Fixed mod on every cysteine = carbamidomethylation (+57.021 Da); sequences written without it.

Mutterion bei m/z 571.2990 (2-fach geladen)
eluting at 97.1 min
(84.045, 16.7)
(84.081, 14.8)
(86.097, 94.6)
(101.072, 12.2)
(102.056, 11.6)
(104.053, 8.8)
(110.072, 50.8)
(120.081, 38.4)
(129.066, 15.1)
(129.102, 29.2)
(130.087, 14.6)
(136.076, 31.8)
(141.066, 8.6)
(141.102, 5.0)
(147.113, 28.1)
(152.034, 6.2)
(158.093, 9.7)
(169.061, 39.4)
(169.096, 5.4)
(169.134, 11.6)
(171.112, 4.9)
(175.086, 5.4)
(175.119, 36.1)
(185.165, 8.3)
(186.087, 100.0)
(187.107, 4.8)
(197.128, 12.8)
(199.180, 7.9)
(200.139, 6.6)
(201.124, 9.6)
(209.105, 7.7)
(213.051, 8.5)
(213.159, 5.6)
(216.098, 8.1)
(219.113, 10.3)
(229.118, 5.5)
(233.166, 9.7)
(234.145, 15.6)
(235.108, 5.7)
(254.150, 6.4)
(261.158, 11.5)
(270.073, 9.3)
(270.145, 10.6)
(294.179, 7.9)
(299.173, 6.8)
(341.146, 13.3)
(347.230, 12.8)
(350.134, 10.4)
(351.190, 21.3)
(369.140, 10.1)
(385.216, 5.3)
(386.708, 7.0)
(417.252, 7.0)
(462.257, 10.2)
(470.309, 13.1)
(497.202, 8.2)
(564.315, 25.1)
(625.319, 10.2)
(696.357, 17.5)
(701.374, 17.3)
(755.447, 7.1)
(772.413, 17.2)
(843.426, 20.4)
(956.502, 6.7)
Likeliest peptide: GQIFAYDLSK
Estimated confidence: almost certain, 99%
PTMs: none
Chemical formula: C53H80N12O16
Precursor error: +1.7 ppm
Intensity explained: 59%
Observed mass: 1140.583 Da
Order not fixed by the main ion series: G1-Q2
Interpreted peaks: immonium Q-NH3 84.045, immonium K-NH3 84.081, immonium L/I 86.097, immonium Q 101.072, immonium F 120.081, y1-H2O 129.102, y1-NH3 130.087, immonium Y 136.076, y1 147.113, a2 158.093, b2-NH3 169.061, b2 186.087, int. LS 201.124, int. FA 219.113, int. DL 229.118, int. IF-CO 233.166, y2 234.145, int. AY 235.108, int. IF 261.158, b3 299.173, y3 347.230, int. AYD 350.134, y4 462.257, int. FAYD 497.202, y5 625.319, y6 696.357, y7 843.426, y8 956.502

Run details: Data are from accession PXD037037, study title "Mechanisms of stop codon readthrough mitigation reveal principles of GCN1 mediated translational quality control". Species in the dataset: Caenorhabditis elegans and Homo sapiens. Proteolysis was carried out with trypsin. The instrument was Q Exactive HF, and the fragmentation method was HCD.